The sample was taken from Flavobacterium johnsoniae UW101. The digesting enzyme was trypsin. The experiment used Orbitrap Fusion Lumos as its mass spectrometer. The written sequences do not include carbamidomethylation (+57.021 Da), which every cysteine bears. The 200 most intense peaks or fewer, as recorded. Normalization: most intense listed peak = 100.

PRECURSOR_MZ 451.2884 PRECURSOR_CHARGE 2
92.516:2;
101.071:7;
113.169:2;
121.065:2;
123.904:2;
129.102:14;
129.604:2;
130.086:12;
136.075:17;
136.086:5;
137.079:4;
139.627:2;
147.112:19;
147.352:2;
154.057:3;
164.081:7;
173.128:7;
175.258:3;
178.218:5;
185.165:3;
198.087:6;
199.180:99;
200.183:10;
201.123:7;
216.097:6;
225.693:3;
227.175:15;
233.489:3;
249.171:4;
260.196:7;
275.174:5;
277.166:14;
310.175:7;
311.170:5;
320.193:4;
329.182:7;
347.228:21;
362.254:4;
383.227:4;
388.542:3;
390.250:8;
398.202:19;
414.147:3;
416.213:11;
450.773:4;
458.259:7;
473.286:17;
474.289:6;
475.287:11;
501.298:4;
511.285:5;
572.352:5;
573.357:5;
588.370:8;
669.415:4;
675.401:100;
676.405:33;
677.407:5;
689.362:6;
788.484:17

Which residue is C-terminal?
That is lysine (K).

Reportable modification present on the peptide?
No modification to report.

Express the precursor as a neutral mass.
900.562 Da, the result of (m/z minus 1.00728) times 2.

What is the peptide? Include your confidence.
LISLQSLK - 99%

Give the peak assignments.
y1 at 147.112; y2 at 260.196; y3 at 347.228; y4 at 475.287; y5 at 588.370; y6 at 675.401; y7 at 788.484; b2 at 227.175; y1-H2O at 129.102; y1-NH3 at 130.086; y4-NH3 at 458.259; a2 at 199.180; internal IS-CO at 173.128; internal QS-H2O at 198.087; internal IS at 201.123; internal QS at 216.097; internal SLQ-H2O at 311.170; internal SLQ at 329.182; internal SLQS at 416.213; immonium Q at 101.071; a2 M+1 at 200.183; y6 M+1 at 676.405; y6 M+2 at 677.407

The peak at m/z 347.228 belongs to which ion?
m/z 347.228 is due to y3, that is, the last 3 residues (SLK), charge 1+.